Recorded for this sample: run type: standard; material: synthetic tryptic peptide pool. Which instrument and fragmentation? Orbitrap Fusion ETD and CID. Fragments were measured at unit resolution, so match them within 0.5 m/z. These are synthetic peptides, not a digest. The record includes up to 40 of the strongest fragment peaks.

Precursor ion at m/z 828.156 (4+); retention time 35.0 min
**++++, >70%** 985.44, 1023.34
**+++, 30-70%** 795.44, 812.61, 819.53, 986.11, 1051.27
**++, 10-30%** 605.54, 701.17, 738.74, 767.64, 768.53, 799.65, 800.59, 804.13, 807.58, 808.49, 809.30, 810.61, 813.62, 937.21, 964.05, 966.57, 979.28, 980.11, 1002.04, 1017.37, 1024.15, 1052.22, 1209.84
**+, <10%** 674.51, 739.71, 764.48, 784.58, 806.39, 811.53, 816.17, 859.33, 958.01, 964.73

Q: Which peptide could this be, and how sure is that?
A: DQLGSSFHSHLPELHM(ox)FQTEGKIGNQVEK
Confidence: good

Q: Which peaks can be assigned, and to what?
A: 1023.34 is y27+++, 985.44 is y26+++, 812.61 is y14++, 1051.27 is y18++, 701.17 is y18+++, 605.54 is b11++, 859.33 is y22+++, 784.58 is y20+++, 674.51 is y6

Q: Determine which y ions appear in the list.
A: y6, y14, y18, y20, y22, y26 and y27.

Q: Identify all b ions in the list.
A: b11.